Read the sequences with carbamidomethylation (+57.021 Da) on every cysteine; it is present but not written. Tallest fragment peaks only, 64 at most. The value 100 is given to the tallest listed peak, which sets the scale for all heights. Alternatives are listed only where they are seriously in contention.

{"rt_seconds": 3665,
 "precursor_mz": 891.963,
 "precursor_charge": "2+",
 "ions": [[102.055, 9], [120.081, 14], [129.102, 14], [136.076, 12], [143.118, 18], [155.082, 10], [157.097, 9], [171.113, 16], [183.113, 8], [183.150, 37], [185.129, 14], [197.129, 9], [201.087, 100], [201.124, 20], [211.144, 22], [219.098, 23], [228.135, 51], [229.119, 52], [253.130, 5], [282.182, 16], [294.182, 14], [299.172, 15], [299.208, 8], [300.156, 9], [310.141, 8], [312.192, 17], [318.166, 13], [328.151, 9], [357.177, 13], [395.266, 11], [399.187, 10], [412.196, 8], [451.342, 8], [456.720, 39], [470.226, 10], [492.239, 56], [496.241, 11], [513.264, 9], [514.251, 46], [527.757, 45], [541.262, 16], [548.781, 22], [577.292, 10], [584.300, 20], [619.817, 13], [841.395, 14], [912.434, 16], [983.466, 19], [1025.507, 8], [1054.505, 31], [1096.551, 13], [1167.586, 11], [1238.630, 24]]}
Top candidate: LAPITSDPTEAAAVGAVEA
Confidence: 99%
Next best: none
Mods: none
Chemical formula: C77H127N19O29
Backbone bonds with an ion: 9 of 18
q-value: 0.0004
Source protein: Pyruvate kinase (PKM, A0A3Q2I196)
Taxon: Equus caballus
Termini: one end was not made by the enzyme
Residues whose order the peaks leave open: L1-A2, T5-E10, V14-A16, E18-A19
Fragment matches: 201.09 y2-H2O, 228.14 int(AVG), 514.25 int(PITSD), 1238.63 b13, 219.10 y2, 312.19 int(PIT), 282.18 b3, 541.26 int(PTEAAA), 299.17 int(AAVG), 294.18 int(PIT-H2O), 185.13 b2, 357.18 int(GAVE), 318.17 y3, 1096.55 b11, 1167.59 b12, 395.27 b4, 399.19 int(PTEA), 470.23 int(PTEAA), 102.06 imm E, 300.16 y3-H2O, 328.15 int(PTE), 310.14 int(PTE-H2O), 1025.51 b10

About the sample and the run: The sample was taken from Equus caballus. Proteolysis was carried out with trypsin. The spectra were recorded on Q Exactive.